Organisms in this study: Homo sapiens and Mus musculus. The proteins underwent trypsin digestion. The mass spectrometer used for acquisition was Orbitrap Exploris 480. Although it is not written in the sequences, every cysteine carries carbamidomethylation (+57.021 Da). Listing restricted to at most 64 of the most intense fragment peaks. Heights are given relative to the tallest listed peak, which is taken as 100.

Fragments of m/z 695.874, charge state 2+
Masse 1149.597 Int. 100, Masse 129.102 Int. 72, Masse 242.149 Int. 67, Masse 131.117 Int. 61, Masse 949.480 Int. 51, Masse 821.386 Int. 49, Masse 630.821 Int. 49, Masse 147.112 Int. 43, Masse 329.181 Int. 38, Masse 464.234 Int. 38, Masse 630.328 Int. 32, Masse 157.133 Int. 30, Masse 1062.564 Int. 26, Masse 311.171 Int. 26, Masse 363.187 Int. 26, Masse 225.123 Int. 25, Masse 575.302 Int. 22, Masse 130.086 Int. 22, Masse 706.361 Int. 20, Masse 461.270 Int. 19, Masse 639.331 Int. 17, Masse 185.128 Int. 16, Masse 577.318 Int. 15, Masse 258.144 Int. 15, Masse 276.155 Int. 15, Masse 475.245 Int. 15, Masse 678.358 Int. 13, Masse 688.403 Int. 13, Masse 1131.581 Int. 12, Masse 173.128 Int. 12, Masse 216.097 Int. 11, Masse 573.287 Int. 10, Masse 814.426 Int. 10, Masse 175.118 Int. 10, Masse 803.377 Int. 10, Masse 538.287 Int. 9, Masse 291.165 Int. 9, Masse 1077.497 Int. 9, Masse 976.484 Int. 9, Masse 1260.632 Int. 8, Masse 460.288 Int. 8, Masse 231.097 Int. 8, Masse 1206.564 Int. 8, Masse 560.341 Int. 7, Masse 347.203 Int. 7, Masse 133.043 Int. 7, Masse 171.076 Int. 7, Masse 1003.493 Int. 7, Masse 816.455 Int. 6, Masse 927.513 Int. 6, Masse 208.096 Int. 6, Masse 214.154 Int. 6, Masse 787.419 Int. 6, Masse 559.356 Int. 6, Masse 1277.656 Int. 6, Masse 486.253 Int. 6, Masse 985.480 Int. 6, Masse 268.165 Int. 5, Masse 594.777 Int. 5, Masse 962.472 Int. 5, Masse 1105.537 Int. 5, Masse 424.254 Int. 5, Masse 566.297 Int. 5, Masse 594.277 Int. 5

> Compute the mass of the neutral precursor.
M = (m/z − 1.00728) × 2 = 1389.733 Da.

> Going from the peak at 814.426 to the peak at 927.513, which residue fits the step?
The separation is 113.087, consistent with leucine or isoleucine (L/I) at residue mass 113.084.

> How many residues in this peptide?
12 amino acid residues.

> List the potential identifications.
* IQSLKDEITSEK (0.99)

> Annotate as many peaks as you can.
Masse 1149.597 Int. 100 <y10+>, Masse 129.102 Int. 72 <y1-H2O+>, Masse 242.149 Int. 67 <b2+>, Masse 131.117 Int. 61 <none>, Masse 949.480 Int. 51 <y8+>, Masse 821.386 Int. 49 <y7+>, Masse 630.821 Int. 49 <y11-NH3++>, Masse 147.112 Int. 43 <y1+>, Masse 329.181 Int. 38 <b3+>, Masse 464.234 Int. 38 <y4+>, Masse 630.328 Int. 32 <y11-H2O++>, Masse 157.133 Int. 30 <none>, Masse 1062.564 Int. 26 <y9+>, Masse 311.171 Int. 26 <b3-H2O+>, Masse 363.187 Int. 26 <y3+>, Masse 225.123 Int. 25 <b2-NH3+>, Masse 575.302 Int. 22 <y10++>, Masse 130.086 Int. 22 <y1-NH3+>, Masse 706.361 Int. 20 <y6+>, Masse 461.270 Int. 19 <none>, Masse 639.331 Int. 17 <y11++>, Masse 185.128 Int. 16 <none>, Masse 577.318 Int. 15 <y5+>, Masse 258.144 Int. 15 <y2-H2O+>, Masse 276.155 Int. 15 <y2+>, Masse 475.245 Int. 15 <y8++>, Masse 678.358 Int. 13 <none>, Masse 688.403 Int. 13 <none>, Masse 1131.581 Int. 12 <y10-H2O+>, Masse 173.128 Int. 12 <none>, Masse 216.097 Int. 11 <internal QS>, Masse 573.287 Int. 10 <none>, Masse 814.426 Int. 10 <b7+>, Masse 175.118 Int. 10 <none>, Masse 803.377 Int. 10 <y7-H2O+>, Masse 538.287 Int. 9 <none>, Masse 291.165 Int. 9 <none>, Masse 1077.497 Int. 9 <none>, Masse 976.484 Int. 9 <none>, Masse 1260.632 Int. 8 <y11-NH3+>, Masse 460.288 Int. 8 <none>, Masse 231.097 Int. 8 <none>, Masse 1206.564 Int. 8 <none>, Masse 560.341 Int. 7 <none>, Masse 347.203 Int. 7 <none>, Masse 133.043 Int. 7 <none>, Masse 171.076 Int. 7 <none>, Masse 1003.493 Int. 7 <none>, Masse 816.455 Int. 6 <none>, Masse 927.513 Int. 6 <b8+>, Masse 208.096 Int. 6 <none>, Masse 214.154 Int. 6 <a2+>, Masse 787.419 Int. 6 <none>, Masse 559.356 Int. 6 <none>, Masse 1277.656 Int. 6 <y11+>, Masse 486.253 Int. 6 <internal LKDE>, Masse 985.480 Int. 6 <none>, Masse 268.165 Int. 5 <none>, Masse 594.777 Int. 5 <none>, Masse 962.472 Int. 5 <none>, Masse 1105.537 Int. 5 <none>, Masse 424.254 Int. 5 <b4-H2O+>, Masse 566.297 Int. 5 <y10-H2O++>, Masse 594.277 Int. 5 <none>
Probable co-eluting peptide: AIQDDCQVITAR (2+, m/z 695.34): y1+ 175.118, b2+ 185.128, y3+ 347.203, y4+ 460.288, y5+ 559.356, y8+ 962.472, y9+ 1077.497